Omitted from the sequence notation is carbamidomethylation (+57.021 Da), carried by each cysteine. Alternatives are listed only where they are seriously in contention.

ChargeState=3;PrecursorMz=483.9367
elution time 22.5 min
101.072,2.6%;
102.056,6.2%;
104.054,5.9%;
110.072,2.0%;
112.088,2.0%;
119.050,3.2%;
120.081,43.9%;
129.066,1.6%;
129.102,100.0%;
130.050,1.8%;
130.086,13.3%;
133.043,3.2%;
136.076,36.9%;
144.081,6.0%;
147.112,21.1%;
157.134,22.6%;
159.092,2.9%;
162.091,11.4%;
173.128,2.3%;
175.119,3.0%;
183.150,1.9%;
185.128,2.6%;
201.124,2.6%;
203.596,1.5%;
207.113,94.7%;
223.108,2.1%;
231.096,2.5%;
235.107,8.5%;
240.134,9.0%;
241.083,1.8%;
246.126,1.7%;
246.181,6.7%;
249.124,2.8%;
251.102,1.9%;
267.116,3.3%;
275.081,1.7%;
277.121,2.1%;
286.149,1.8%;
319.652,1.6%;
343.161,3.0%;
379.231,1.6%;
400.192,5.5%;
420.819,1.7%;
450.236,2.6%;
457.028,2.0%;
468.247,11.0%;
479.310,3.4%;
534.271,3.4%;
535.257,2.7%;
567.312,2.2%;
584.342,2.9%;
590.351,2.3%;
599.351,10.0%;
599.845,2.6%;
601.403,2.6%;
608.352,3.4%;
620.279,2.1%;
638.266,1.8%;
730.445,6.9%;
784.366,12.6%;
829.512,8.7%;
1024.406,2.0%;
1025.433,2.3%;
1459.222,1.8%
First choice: SFEEKVENLKVK
Reliability: near certain
Lower-ranked matches: nothing close
Molecular formula: C65H108N16O21
Backbone bonds with an ion: 7 of 11
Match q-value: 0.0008
Stretches of unproven order: S1-F2, N8-K10
Fragment ions:
101.072,2.6% = n/a;
102.056,6.2% = imm E;
104.054,5.9% = n/a;
110.072,2.0% = n/a;
112.088,2.0% = n/a;
119.050,3.2% = n/a;
120.081,43.9% = imm F;
129.066,1.6% = n/a;
129.102,100.0% = y1-H2O;
130.050,1.8% = n/a;
130.086,13.3% = y1-NH3;
133.043,3.2% = n/a;
136.076,36.9% = n/a;
144.081,6.0% = n/a;
147.112,21.1% = y1;
157.134,22.6% = n/a;
159.092,2.9% = n/a;
162.091,11.4% = n/a;
173.128,2.3% = n/a;
175.119,3.0% = n/a;
183.150,1.9% = n/a;
185.128,2.6% = n/a;
201.124,2.6% = n/a;
203.596,1.5% = n/a;
207.113,94.7% = a2;
223.108,2.1% = n/a;
231.096,2.5% = n/a;
235.107,8.5% = b2;
240.134,9.0% = n/a;
241.083,1.8% = n/a;
246.126,1.7% = n/a;
246.181,6.7% = y2;
249.124,2.8% = n/a;
251.102,1.9% = n/a;
267.116,3.3% = n/a;
275.081,1.7% = n/a;
277.121,2.1% = n/a;
286.149,1.8% = n/a;
319.652,1.6% = n/a;
343.161,3.0% = internal-VEN;
379.231,1.6% = n/a;
400.192,5.5% = n/a;
420.819,1.7% = n/a;
450.236,2.6% = n/a;
457.028,2.0% = n/a;
468.247,11.0% = n/a;
479.310,3.4% = y8++;
534.271,3.4% = n/a;
535.257,2.7% = n/a;
567.312,2.2% = n/a;
584.342,2.9% = n/a;
590.351,2.3% = n/a;
599.351,10.0% = y10-H2O++;
599.845,2.6% = n/a;
601.403,2.6% = y5;
608.352,3.4% = y10++;
620.279,2.1% = n/a;
638.266,1.8% = n/a;
730.445,6.9% = y6;
784.366,12.6% = n/a;
829.512,8.7% = y7;
1024.406,2.0% = n/a;
1025.433,2.3% = n/a;
1459.222,1.8% = n/a

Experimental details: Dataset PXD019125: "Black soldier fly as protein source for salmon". Organism: Salmo salar. Conditions of this sample: material: skin mucus; time: 7 weeks of feeding. Proteolysis was carried out with trypsin. Spectra were recorded on Q Exactive using HCD fragmentation.